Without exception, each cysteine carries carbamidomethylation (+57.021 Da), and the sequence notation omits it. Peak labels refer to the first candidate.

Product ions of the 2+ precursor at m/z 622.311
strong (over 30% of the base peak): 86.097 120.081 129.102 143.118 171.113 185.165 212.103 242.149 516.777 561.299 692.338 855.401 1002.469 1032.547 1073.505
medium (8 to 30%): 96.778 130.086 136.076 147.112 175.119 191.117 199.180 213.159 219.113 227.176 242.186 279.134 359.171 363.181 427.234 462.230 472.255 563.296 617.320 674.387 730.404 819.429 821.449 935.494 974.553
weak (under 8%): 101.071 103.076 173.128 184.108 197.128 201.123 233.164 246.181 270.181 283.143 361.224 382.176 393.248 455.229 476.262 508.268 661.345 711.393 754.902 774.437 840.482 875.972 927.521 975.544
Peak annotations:
- 175.119: y1 +R
- 363.181: y3 +GM
- 476.262: y4 +L
- 563.296: y5 +S
- 692.338: y6 +E
- 855.401: y7 +Y
- 1002.469: y8 +F
- 1073.505: y9 +A
- 171.113: b2 +AV
- 242.149: b3 +A
- 143.118: a2
- 173.128: internal-SL-CO
- 191.117: internal-AF-CO
- 201.123: internal-SL
- 219.113: internal-AF
- 382.176: internal-AFY
- 86.097: immonium L/I
- 120.081: immonium F
- 136.076: immonium Y
Interpretation: AVAFYESLGMR 99%
Modified residues: none
Elemental formula: C56H86N14O16S
Neutral mass: 1242.607 Da

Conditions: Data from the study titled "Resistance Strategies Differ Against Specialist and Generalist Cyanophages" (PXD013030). Conditions of this sample: organism: Synechococcus; treatment: cyanophage infection. Digestion was done with trypsin. Fragmentation was carried out by HCD, with Q Exactive as the instrument.